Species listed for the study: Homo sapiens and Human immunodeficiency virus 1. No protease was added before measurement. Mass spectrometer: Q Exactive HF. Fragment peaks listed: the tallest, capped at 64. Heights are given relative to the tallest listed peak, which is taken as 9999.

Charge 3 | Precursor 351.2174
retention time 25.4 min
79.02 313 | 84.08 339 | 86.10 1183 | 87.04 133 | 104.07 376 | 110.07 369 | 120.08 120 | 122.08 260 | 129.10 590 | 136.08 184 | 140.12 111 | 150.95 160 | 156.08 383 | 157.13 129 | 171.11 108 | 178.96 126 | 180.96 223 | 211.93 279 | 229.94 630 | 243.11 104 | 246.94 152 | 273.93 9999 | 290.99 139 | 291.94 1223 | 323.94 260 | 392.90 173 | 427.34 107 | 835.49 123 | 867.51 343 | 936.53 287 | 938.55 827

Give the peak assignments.
84.08: immonium K-NH3 | 86.10: immonium L/I | 110.07: immonium H | 156.08: y1 | 157.13: a2 | 243.11: y2 | 867.51: y7 | 938.55: y8

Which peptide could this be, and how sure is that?
IAKQRIVSH (confidence 98%)